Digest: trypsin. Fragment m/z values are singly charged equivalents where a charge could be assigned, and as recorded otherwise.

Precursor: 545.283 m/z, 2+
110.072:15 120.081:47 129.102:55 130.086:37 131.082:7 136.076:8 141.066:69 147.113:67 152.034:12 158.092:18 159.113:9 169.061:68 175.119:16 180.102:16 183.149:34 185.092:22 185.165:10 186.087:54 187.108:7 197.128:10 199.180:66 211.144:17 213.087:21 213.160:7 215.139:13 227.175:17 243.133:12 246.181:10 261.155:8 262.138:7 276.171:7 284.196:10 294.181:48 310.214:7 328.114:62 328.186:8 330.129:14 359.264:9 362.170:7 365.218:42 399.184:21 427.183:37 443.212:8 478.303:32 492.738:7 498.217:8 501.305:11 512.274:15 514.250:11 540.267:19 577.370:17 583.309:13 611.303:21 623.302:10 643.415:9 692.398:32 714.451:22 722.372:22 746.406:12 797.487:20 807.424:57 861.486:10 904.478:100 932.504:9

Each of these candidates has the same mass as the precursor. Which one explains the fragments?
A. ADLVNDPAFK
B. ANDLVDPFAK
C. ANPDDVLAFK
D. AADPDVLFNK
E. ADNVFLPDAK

Option C.

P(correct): 99%
Ions assigned: 904.478 = y8 | 169.061 = b2-17 | 147.113 = y1 | 328.114 = PDD internal | 807.424 = y7 | 129.102 = y1-18 | 186.087 = b2 | 294.181 = y2 | 120.081 = immonium F | 365.218 = y3 | 427.183 = PDDV internal | 130.086 = y1-17 | 478.303 = y4 | 692.398 = y6 | 185.092 = PD-28 internal | 213.087 = PD internal | 611.303 = PDDVLA internal | 540.267 = PDDVL internal | 158.092 = a2 | 577.370 = y5 | 330.129 = DDV internal | 185.165 = VL-28 internal | 284.196 = VLA internal | 443.212 = DDVL internal | 328.186 = DVL internal | 213.160 = VL internal | 276.171 = y2-18